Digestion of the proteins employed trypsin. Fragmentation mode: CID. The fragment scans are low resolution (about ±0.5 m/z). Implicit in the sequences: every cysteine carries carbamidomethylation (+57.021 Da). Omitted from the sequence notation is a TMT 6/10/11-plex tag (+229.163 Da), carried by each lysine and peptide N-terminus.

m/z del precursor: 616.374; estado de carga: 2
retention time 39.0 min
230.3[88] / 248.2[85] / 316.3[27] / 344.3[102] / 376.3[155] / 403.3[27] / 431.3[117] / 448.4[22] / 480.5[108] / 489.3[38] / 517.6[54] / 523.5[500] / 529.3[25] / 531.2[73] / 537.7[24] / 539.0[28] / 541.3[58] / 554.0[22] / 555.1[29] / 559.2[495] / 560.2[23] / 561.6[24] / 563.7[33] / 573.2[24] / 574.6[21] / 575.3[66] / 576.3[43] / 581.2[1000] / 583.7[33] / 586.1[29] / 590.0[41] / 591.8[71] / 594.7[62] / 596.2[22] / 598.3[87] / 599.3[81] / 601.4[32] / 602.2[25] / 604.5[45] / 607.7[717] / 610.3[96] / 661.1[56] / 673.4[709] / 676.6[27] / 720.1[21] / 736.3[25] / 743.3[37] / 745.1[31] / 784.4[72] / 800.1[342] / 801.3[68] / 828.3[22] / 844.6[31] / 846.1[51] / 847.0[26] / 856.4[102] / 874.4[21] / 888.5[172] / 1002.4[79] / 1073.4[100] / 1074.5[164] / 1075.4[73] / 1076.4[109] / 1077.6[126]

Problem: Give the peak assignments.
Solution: 376.3: y1 +K, 489.3: y2 +L, 673.4: y4 +PS, 888.5: y6 +SQ, 344.3: b1 +N, 431.3: b2 +S, 559.2: b3 +Q, 856.4: b6 +PSL, 541.3: b3-H2O, 316.3: a1, 403.3: a2, 607.7: precursor-H2O++, 560.2: b3 13C

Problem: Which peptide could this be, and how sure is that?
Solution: NSQPSLK
Confidence: high, 99%

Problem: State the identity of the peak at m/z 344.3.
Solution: Identity of m/z 344.3: b1 - the first residue (N), charge 1+.